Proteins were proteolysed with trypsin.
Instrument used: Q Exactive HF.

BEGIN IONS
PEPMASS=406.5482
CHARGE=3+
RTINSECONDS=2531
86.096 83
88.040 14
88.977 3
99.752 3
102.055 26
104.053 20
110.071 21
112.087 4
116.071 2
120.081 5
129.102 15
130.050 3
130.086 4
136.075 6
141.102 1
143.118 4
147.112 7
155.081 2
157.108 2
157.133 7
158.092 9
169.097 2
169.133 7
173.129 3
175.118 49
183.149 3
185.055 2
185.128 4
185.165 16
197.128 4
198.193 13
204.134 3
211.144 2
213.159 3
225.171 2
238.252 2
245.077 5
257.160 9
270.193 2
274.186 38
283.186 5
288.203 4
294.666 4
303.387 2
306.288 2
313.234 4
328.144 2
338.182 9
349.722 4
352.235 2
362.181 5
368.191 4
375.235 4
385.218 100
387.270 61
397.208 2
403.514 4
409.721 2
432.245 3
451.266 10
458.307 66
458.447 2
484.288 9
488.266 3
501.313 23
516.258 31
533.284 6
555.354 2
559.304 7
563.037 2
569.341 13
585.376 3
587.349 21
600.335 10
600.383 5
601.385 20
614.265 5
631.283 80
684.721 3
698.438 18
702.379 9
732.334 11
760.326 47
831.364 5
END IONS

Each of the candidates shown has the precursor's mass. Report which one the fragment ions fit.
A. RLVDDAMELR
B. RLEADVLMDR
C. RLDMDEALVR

C, namely RLDMDEALVR.

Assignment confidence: 0.99
Peak assignments:
m/z 86.096: immonium L/I
m/z 88.040: immonium D
m/z 102.055: immonium E
m/z 104.053: immonium M
m/z 112.087: immonium R-17
m/z 157.108: y1-18
m/z 157.133: int. AL-28
m/z 158.092: y1-17
m/z 175.118: y1
m/z 185.128: int. AL
m/z 185.165: int. LV-28
m/z 213.159: int. LV
m/z 245.077: int. DE
m/z 257.160: y2-17
m/z 270.193: b2
m/z 274.186: y2
m/z 368.191: b3-17
m/z 385.218: b3
m/z 387.270: y3
m/z 458.307: y4
m/z 488.266: a4
m/z 516.258: b4
m/z 569.341: y5-18
m/z 587.349: y5
m/z 631.283: b5
m/z 702.379: y6
m/z 732.334: a6
m/z 760.326: b6
m/z 831.364: b7